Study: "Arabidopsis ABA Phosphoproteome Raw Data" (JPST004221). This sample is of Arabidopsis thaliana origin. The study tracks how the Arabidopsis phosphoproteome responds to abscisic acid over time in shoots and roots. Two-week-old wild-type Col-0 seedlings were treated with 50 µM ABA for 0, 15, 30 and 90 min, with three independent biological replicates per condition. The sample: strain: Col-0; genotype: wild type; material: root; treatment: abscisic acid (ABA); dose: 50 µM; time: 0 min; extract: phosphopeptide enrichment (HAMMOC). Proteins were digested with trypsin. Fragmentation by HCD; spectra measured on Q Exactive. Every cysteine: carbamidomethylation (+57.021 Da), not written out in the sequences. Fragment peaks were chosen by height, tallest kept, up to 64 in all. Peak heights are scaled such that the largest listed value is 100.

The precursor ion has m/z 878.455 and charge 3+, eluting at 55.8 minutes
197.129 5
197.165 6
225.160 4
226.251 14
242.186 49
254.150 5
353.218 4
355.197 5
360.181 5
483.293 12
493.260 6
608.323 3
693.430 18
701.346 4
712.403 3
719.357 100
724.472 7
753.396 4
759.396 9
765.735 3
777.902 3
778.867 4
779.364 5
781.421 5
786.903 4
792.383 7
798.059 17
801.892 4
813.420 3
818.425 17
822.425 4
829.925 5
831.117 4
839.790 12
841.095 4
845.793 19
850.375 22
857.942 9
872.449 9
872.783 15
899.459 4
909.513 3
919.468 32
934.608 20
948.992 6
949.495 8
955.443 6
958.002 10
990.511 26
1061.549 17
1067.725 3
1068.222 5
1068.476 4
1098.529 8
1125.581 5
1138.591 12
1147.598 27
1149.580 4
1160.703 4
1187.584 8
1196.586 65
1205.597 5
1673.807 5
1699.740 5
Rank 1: LKPVGTKPIPETS(ph)GSAATVPESSTAK
Probability correct: 65%
Other contenders: LKPVGTKPIPET(ph)SGSAATVPESSTAK (15%)
Observed mass: 2632.343 Da
Peaks accounted for, assuming the first: 493.260 = y5, 719.357 = y7, 360.181 = y7^2, 818.425 = y8, 919.468 = y9, 990.511 = y10, 1061.549 = y11, 1205.597 = y13, 1699.740 = y17, 850.375 = y17^2, 955.443 = y19^2, 1098.529 = y22^2, 1196.586 = y24^2, 798.059 = y24^3, 242.186 = b2, 724.472 = b7, 934.608 = b9, 1160.703 = b11, 786.903 = b15^2, 822.425 = b16^2, 857.942 = b17^2, 958.002 = b19^2, 701.346 = y7-H2O, 1187.584 = y13-H2O, 1147.598 = y24-H3PO4^2, 225.160 = b2-NH3, 777.902 = b15-H2O^2, 813.420 = b16-H2O^2, 899.459 = b18-H2O^2, 948.992 = b19-H2O^2, 949.495 = b19-NH3^2, 845.793 = p-H3PO4^3, 872.449 = p-H2O^3, 872.783 = p-NH3^3, 197.129 = int PV, 254.150 = int PVG, 355.197 = int PVGT, 483.293 = int PVGTK